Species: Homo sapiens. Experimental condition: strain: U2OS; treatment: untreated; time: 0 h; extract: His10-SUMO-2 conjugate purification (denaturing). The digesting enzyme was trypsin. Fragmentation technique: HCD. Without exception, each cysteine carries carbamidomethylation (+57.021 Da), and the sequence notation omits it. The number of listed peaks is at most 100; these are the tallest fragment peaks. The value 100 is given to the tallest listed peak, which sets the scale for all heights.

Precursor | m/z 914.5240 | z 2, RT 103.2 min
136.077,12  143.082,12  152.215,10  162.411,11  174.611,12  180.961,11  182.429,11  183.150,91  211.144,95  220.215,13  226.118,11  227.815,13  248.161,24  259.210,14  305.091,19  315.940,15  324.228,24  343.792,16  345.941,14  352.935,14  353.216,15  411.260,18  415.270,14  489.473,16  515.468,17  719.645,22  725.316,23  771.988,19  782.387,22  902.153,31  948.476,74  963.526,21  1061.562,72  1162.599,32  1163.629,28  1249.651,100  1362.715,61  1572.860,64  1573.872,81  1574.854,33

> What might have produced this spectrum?
[+43.0058]-VIPILSTLNCALLETK
Match probability: 0.90

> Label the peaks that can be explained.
[(248.161, "y2"), (948.476, "y8"), (1061.562, "y9"), (1162.599, "y10"), (1249.651, "y11"), (1362.715, "y12"), (1572.860, "y14"), (143.082, "b1"), (353.216, "b3"), (324.228, "int. IPI"), (411.260, "int. PILS"), (1573.872, "y14 13C")]

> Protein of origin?
Protein TASOR 2 (TASOR2, Q5VWN6), residues 177 to 192.

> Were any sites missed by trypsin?
Missed cleavages: none.

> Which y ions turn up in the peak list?
y2, y8, y9, y10, y11, y12 and y14.